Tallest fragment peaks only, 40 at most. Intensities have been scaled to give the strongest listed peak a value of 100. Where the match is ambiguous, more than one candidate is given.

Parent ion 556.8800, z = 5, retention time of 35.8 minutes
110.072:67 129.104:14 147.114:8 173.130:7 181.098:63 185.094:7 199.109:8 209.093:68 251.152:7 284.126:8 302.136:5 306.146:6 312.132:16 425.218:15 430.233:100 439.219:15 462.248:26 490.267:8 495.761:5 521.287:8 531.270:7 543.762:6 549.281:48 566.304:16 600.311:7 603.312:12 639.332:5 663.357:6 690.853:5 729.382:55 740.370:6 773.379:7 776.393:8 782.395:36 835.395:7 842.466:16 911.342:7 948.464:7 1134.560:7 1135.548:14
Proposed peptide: EPPRSPQSSHLPSSSPEHLGLEPGEK selected as M+1, highly likely
Chemical formula: C119H187N35O42
Backbone bonds with an ion: 7 of 25
Residues whose order the peaks leave open: E1-L11, P12-S15, P16-E17, G20-E22, P23-E25
Peak assignments: Imm-H 110.072; y1-H2O 129.104; y1 147.114; internal-SP 185.094; a2 199.109; b2-H2O 209.093; internal-HL 251.152; internal-EPG 284.126; b3-H2O 306.146; internal-SSH 312.132; internal-SSHL 425.218; y4 430.233; b4-H2O 462.248; y9^2 490.267; b10-NH3^2 543.762; b5-H2O 549.281; internal-PRSPQ 566.304; y11^2 603.312; internal-PPRSPQ 663.357; y7 729.382; y15-H2O^2 773.379; y15^2 782.395; y8 842.466; b9-H2O 948.464

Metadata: The sample was prepared from Homo sapiens. The protein sample was treated with trypsin for digestion. Dissociation method: HCD.